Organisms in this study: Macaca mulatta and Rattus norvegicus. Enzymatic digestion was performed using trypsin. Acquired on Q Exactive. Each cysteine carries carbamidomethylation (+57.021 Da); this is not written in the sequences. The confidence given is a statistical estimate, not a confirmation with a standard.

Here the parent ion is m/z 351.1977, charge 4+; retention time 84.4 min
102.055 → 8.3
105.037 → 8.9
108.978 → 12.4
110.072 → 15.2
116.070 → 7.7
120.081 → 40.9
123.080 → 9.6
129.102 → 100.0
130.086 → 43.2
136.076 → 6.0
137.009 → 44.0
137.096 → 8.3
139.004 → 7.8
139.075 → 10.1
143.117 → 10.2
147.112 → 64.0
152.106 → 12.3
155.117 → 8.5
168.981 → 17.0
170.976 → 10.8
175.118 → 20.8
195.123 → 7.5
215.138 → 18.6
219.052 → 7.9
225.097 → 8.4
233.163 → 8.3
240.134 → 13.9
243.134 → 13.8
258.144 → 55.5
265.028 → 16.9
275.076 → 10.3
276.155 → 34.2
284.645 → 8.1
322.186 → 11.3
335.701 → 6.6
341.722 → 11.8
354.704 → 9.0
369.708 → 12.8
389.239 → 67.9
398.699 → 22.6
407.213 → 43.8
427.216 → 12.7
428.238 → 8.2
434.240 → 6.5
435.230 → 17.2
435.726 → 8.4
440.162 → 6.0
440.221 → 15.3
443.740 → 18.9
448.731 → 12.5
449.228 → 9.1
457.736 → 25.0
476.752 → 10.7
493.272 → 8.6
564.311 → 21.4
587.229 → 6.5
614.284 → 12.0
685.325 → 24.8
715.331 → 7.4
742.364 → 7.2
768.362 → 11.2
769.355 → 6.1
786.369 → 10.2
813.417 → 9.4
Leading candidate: KANDRLDTVIEK 90%
Formula: C59H104N18O21
Theoretical neutral mass: 1400.7623 Da
Share of listed intensity explained: 45%
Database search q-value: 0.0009
Precursor neutral mass: 1400.762 Da
Order not shown by the fragments: K1-D7
Explained peaks:
102.055	Imm-E
129.102	y1-H2O
130.086	y1-NH3
147.112	y1
195.123	y3^2
258.144	y2-H2O
276.155	y2
284.645	b5-NH3^2
389.239	y3
398.699	b7-NH3^2
407.213	b7^2
448.731	b8-H2O^2
449.228	b8-NH3^2
457.736	b8^2
813.417	b7